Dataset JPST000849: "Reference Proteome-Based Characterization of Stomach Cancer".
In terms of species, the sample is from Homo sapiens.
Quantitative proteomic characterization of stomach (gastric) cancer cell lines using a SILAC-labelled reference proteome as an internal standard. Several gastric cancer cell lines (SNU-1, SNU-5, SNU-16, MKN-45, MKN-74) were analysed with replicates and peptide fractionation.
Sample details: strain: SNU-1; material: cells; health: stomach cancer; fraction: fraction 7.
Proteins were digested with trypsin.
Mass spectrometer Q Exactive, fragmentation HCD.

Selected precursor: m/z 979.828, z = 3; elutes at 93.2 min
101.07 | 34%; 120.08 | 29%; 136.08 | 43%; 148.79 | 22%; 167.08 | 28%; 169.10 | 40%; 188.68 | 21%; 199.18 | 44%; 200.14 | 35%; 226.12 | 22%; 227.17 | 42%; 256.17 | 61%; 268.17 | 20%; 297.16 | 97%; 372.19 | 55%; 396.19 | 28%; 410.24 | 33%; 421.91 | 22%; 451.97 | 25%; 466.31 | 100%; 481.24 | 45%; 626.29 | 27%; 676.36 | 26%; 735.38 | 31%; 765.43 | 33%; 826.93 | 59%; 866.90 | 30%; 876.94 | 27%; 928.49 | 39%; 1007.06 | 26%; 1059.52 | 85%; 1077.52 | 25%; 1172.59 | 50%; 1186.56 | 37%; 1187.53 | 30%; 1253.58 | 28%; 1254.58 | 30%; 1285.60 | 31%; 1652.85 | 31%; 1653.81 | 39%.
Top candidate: MGQLGLGNQTDAVPSPAQIMYNGQPITK[+8.0142], strong, 90%
Formula: C120[13C]6H205N33[15N]2O41S2
Calculated monoisotopic mass: 2936.4616 Da
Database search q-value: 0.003
Protein match: Protein RCC2 (RCC2, Q9P258)
Species: Homo sapiens
Measured neutral mass: 2936.462 Da
Order not shown by the fragments: M1-A12, P14-I19, N22-Q24, P25-I26, T27-K28
Ions assigned: 466.31 y4, 297.16 internal PAQ, 1059.52 y9, 256.17 y2, 826.93 y15^2+, 136.08 imm(Y), 928.49 y8, 1186.56 b12, 101.07 imm(Q), 410.24 internal PAQI, 765.43 y7, 1285.60 b13, 1652.85 y15